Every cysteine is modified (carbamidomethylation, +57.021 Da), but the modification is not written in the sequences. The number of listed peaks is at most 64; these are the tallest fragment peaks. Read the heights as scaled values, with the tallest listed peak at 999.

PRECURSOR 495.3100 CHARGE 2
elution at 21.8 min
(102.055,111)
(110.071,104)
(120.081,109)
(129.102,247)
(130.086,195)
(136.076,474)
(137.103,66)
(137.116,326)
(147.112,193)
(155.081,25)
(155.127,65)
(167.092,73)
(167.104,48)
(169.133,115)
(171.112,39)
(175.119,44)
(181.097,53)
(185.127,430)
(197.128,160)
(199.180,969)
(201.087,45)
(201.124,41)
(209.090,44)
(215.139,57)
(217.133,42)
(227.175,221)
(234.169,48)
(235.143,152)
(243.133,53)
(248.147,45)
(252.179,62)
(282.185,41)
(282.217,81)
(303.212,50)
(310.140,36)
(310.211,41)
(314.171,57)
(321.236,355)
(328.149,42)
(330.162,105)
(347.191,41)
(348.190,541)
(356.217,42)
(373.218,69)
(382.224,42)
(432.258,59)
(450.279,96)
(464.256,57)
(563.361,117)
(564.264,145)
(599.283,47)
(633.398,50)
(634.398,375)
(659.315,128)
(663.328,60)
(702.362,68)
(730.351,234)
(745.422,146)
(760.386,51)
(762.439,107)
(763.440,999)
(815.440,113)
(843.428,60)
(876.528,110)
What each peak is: 102.055 E immonium, 185.127 y1, 199.180 a2, 201.087 internal-EA, 215.139 internal-IE-28, 227.175 b2, 243.133 internal-IE, 282.185 y4^2, 314.171 internal-IEA, 321.236 y2, 356.217 b3, 373.218 y6-18^2, 382.224 y6^2, 450.279 y3, 563.361 y4, 634.398 y5, 763.440 y6, 876.528 y7
ID: LIEALEK[Label:13C(6)15N(2)]R[Label:13C(6)15N(4)] (0.99)
Elemental formula: C31[13C]12H78N6[15N]6O13
Mass error: +1.9 ppm
Explained intensity: 45%
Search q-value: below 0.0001
Protein match: Kinesin-like protein KIF23 (KIF23, Q02241)
Location: 497-504
Species: Homo sapiens

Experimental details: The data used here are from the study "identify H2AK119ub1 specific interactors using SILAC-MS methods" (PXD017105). The sample under study is from Homo sapiens. The sample: strain: HEK293T; material: nuclear extract pull-down; extract: mononucleosome pull-down, in-gel digest; bait: H2AK119ub1 mononucleosome and unmodified H2A mononucleosome mixed. Proteolysis: trypsin. Peptides were fragmented with HCD and the spectra were recorded on Q Exactive.